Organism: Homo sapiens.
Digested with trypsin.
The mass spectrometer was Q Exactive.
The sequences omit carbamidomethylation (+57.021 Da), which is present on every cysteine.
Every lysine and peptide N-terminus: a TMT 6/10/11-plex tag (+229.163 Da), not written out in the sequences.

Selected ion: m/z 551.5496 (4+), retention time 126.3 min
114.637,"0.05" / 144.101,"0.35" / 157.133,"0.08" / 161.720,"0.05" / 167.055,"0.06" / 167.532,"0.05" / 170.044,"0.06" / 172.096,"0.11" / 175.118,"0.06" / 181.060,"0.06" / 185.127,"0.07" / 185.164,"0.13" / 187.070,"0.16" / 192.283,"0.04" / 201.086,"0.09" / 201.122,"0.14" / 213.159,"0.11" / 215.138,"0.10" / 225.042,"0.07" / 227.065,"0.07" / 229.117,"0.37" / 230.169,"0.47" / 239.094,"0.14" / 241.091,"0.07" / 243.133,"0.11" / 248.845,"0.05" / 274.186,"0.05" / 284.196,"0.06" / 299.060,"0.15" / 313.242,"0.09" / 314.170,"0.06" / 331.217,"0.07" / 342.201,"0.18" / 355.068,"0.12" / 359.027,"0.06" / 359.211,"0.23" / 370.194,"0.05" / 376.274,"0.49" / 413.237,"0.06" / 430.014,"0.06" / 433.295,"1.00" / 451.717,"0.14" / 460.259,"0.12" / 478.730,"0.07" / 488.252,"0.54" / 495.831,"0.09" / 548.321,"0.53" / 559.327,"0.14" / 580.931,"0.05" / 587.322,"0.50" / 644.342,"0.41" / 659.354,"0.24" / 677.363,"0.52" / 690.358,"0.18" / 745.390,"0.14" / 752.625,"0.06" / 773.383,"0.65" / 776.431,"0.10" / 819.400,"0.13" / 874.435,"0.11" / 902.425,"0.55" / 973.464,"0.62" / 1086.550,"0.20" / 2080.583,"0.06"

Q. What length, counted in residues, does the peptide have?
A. Residue count: 16.

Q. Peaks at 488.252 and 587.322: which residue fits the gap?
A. gap=99.070; residue=valine (V); residue mass=99.068

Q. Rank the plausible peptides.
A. EEVGEEAIVELVEN[Deamidated]GK [almost certain, 99%]

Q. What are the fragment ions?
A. 157.13 is AI-CO internal | 185.13 is AI internal | 185.16 is IV-CO internal | 187.07 is GE internal | 201.09 is EA internal | 201.12 is EV-CO internal | 213.16 is IV internal | 215.14 is EL-CO internal | 229.12 is EV internal | 230.17 is tag ion | 243.13 is EL internal | 284.20 is AIV internal | 314.17 is EAI internal | 331.22 is a1 | 342.20 is IVE internal | 359.21 is b1 | 376.27 is y1 | 413.24 is EAIV internal | 433.30 is y2 | 460.26 is a2 | 488.25 is b2 | 548.32 is y3 | 587.32 is b3 | 644.34 is b4 | 659.35 is y4-H2O | 677.36 is y4 | 745.39 is a5 | 773.38 is b5 | 776.43 is y5 | 874.44 is a6 | 902.43 is b6 | 973.46 is b7 | 1086.55 is b8

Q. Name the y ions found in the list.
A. y1, y2, y3, y4 and y5.

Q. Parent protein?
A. Myosin-9 (MYH9, P35579), residues 48 to 63.